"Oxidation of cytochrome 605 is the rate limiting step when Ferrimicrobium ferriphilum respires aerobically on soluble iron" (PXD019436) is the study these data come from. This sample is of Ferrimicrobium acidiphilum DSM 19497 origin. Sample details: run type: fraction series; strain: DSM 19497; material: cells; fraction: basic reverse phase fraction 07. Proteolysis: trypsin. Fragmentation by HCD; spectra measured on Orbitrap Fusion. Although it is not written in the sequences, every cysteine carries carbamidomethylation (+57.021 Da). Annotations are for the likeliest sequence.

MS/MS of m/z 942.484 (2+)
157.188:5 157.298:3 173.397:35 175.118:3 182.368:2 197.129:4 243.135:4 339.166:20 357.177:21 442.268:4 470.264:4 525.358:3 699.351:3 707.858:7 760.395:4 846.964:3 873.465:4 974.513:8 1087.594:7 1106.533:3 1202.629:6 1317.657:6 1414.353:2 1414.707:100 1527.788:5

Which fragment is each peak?
175.118  y1+ +R
760.395  y6+
873.465  y7+ +L
974.513  y8+ +T
1087.594  y9+ +L
1202.629  y10+ +D
1317.657  y11+ +D
1414.707  y12+ +P
707.858  y12++
1527.788  y13+ +L
243.135  b2+ +EL
357.177  b3+ +N
470.264  b4+ +L
699.351  y12-NH3++
339.166  b3-H2O+
442.268  a4+

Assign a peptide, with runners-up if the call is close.
1. ELNLPDDLTLEELVDR (prob. 0.99)

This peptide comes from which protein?
Esterase EstB (estB, A0A0D8FW47), residues 161 to 176.

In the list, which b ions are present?
b2, b3 and b4.

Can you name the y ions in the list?
y1, y6, y7, y8, y9, y10, y11, y12 and y13.